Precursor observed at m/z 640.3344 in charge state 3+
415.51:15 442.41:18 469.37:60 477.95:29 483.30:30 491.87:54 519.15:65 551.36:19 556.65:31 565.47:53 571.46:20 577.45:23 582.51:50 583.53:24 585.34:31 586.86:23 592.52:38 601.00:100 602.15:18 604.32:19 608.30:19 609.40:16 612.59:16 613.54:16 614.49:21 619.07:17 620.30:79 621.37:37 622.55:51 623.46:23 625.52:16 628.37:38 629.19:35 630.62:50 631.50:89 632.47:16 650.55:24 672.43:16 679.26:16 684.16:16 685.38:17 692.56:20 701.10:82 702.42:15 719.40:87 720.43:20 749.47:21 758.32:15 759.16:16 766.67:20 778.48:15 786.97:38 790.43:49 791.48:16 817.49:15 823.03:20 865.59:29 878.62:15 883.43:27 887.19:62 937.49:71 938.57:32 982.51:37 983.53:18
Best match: AKENNVNLVFAVTDEQK [0.99]
PTMs: none
Theoretical neutral mass: 1917.9796 Da
Mass error: +0.9 ppm
Bonds covered: 9 of 16
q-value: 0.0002
Precursor neutral mass: 1917.981 Da
Order taken from the database: A1-L8
Fragment assignments: 442.41 -> b8²⁺; 469.37 -> y8²⁺; 491.87 -> b9²⁺; 519.15 -> y4 or y9²⁺; 565.47 -> b10²⁺; 601.00 -> b11²⁺; 620.30 -> y5; 621.37 -> y5 iso1; 650.55 -> b12²⁺; 701.10 -> b13²⁺; 719.40 -> y6; 720.43 -> y6 iso1; 758.32 -> b14²⁺; 790.43 -> y7; 791.48 -> y7 iso1; 823.03 -> b15²⁺; 883.43 -> b8; 887.19 -> b16²⁺; 937.49 -> y8; 938.57 -> y8 iso1; 982.51 -> b9; 983.53 -> b9 iso1

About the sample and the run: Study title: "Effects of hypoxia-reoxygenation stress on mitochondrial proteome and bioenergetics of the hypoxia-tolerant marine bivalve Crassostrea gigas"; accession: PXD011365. Species of origin: Magallana gigas. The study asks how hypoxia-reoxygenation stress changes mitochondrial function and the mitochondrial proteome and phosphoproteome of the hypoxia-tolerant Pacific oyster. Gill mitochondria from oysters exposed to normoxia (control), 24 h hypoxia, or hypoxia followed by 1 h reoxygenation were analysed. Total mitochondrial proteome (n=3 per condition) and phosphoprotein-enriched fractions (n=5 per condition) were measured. Recorded for this sample: material: gill mitochondria; extract: phosphoprotein-enriched mitochondrial proteins. Digested with trypsin. Low-resolution MS/MS; allow 0.5 m/z on fragment masses.